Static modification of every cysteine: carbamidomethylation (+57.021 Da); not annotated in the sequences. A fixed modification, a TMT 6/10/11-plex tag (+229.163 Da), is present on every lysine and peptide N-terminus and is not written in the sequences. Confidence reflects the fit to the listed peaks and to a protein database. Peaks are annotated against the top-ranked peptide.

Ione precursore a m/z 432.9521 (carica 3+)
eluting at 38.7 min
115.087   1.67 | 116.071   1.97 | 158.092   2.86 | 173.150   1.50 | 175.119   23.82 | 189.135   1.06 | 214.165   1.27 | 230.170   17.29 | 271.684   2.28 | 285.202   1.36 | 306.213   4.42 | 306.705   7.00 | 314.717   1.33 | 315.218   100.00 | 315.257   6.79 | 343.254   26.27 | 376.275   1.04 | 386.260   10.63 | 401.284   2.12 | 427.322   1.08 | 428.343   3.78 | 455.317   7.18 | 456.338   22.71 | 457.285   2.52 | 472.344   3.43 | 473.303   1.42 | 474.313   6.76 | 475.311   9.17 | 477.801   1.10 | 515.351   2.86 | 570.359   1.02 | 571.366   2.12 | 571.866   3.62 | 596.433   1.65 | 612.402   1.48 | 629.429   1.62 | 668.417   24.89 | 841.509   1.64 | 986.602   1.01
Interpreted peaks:
ion	m/z
y3²⁺	315.22
b1	343.25
b4	668.42
y1	175.12
b2	456.34
tag ion	230.17
PK internal	455.32
y3-NH3²⁺	306.71
a1	315.26
a2	428.34
y1-NH3	158.09
y2-NH3	515.35
y5	841.51
y3	629.43
y3-NH3	612.40
y6²⁺	477.80
PK-CO internal	427.32
Best candidate: LIPDPKR
Estimated confidence: 95%
Modified residues: only the fixed ones
Mass error: +1.1 ppm
Intensity explained: 80%
Bond coverage: 4 of 6
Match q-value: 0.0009
Precursor neutral mass: 1295.834 Da

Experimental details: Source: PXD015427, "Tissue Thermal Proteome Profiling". Sample from Rattus norvegicus. Heated tissue or blood lysates processed with modified SP3, trypsin digestion, TMT10 labelling; shotgun LC-MS/MS on Q Exactive and Orbitrap Fusion Lumos. Cleavage enzyme: trypsin. Peptide fragmentation: HCD.